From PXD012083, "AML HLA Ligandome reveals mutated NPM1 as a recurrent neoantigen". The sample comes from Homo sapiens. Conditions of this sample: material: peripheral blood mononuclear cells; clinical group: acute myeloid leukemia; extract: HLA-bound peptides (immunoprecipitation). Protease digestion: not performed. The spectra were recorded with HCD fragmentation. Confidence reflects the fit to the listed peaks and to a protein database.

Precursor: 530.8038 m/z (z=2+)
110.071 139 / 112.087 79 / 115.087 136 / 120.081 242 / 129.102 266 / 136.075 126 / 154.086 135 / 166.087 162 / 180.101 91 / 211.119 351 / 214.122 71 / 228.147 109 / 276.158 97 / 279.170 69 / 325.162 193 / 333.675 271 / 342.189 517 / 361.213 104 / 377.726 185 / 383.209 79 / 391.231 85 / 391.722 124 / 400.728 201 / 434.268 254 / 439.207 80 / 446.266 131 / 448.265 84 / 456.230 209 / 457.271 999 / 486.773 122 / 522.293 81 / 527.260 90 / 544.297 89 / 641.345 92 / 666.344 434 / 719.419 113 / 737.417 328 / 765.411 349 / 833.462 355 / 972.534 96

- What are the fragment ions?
  166.09,y1
279.17,y2
719.42,y6
833.46,y7
228.15,b2
342.19,b3
456.23,b4
391.72,b7++
448.27,b8++
972.53,y8-NH3
486.77,y8-NH3++
211.12,b2-NH3
325.16,b3-NH3
439.21,b4-NH3
666.34,b6-NH3
333.68,b6-NH3++
765.41,b7-NH3
383.21,b7-NH3++
522.29,precursor-NH3++
112.09,imm R-NH3
120.08,imm F

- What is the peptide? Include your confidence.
  * ARNNARVIF	very high

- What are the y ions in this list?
  y1, y2, y6 and y7.

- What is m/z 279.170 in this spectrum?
  The ion y2 gives the peak at m/z 279.170; it corresponds to the last 2 residues (IF), charge 1+.

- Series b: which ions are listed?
  b2, b3, b4, b7 and b8.

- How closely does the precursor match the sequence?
  A theoretical m/z of 530.8042 puts the error at -0.7 ppm.